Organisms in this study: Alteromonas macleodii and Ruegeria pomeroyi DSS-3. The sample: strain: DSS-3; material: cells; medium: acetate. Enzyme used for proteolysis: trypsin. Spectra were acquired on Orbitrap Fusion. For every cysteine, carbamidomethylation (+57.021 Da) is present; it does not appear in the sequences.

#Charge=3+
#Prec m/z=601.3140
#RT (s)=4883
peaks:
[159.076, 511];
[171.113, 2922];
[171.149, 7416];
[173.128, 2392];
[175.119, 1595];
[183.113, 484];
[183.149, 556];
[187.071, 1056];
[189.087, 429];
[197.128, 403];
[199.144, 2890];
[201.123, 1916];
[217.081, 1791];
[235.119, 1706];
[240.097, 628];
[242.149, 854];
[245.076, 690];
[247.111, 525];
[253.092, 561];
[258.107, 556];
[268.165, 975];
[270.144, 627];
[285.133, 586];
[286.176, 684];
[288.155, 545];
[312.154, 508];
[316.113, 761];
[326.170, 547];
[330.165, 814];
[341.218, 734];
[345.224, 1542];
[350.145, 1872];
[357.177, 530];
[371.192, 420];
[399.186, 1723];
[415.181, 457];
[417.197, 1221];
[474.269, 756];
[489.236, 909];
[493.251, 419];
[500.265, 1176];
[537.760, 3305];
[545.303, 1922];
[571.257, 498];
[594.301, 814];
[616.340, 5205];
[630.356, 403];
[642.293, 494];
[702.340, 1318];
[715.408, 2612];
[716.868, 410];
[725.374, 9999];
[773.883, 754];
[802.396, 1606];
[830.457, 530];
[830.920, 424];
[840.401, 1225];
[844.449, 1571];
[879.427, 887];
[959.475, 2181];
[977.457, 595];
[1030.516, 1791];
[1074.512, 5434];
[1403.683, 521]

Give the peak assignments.
247.111 [y2 +PM] | 500.265 [y4 +PR] | 725.374 [y6 +PQ] | 840.401 [y7 +D] | 977.457 [y8 +H] | 489.236 [y8(2+)] | 1074.512 [y9 +P] | 537.760 [y9(2+)] | 594.301 [y10(2+) +L] | 1403.683 [y12 +SE] | 702.340 [y12(2+)] | 802.396 [y14(2+) +SI] | 199.144 [b2 +VV] | 286.176 [b3 +S] | 268.165 [b3-18] | 171.149 [a2] | 173.128 [int. SI-28] | 183.113 [int. SI-18] | 189.087 [int. SE-28] | 201.123 [int. SI] | 217.081 [int. SE] | 235.119 [int. PH] | 253.092 [int. HD] | 270.144 [int. SIS-18] | 288.155 [int. SIS] | 312.154 [int. ISE-18] | 330.165 [int. ISE] | 350.145 [int. PHD] | 417.197 [int. SISE]

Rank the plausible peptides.
VVSISELPHDPQPRPM, probability 0.99